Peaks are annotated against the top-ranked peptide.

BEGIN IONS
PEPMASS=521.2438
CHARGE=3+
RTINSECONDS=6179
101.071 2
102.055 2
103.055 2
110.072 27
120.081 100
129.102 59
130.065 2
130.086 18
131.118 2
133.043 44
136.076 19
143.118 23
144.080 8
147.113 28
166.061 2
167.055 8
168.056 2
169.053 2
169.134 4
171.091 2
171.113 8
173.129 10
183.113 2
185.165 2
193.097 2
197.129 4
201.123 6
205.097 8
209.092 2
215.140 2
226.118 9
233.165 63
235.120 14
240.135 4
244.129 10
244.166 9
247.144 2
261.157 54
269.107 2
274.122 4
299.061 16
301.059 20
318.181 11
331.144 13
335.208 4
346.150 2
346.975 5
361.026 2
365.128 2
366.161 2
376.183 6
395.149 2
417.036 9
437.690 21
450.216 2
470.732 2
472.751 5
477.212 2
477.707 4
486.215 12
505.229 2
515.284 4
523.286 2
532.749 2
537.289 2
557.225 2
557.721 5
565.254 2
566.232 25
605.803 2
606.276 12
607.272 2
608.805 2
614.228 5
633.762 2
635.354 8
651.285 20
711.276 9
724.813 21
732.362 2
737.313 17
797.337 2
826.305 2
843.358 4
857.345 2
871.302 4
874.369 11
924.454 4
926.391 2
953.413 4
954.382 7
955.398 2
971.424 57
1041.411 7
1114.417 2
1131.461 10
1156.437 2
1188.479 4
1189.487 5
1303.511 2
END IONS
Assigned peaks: 147.113 is y1 | 376.183 is y3 | 505.229 is y4 | 606.276 is y5 | 737.313 is y6 | 874.369 is y7 | 437.690 is y7^2 | 971.424 is y8 | 486.215 is y8^2 | 1131.461 is y9 | 566.232 is y9^2 | 724.813 is y12^2 | 261.157 is b2 | 318.181 is b3 | 651.285 is b11^2 | 129.102 is y1-18 | 130.086 is y1-17 | 244.129 is y2-17 | 857.345 is y7-17 | 953.413 is y8-18 | 477.212 is y8-18^2 | 477.707 is y8-17^2 | 1114.417 is y9-17 | 557.225 is y9-18^2 | 557.721 is y9-17^2 | 233.165 is a2 | 143.118 is GI-28 internal | 171.113 is GI internal | 205.097 is FG internal | 235.120 is PH internal | 269.107 is HM internal | 274.122 is IC[Carbamidomethyl] internal | 331.144 is GIC[Carbamidomethyl] internal | 366.161 is PHM internal | 395.149 is C[Carbamidomethyl]PH internal | 711.276 is PHMTED internal | 102.055 is Imm-E | 110.072 is Imm-H | 120.081 is Imm-F | 133.043 is Imm-C(cam)
What it could be:
  IFGIC[Carbamidomethyl]PHMTEDNK (0.99)
Mods: carbamidomethylation on C5
Elemental formula: C67H104N18O21S2
Backbone bonds with an ion: 12 of 12
From protein: Protein disulfide-isomerase A3 (PDIA3, P30101)
Taxon: Homo sapiens
Order not fixed by the main ion series: none

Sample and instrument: This sample is of Homo sapiens origin. Conditions of this sample: method: Q Exactive, LC-MS/MS. The method of fragmentation was HCD.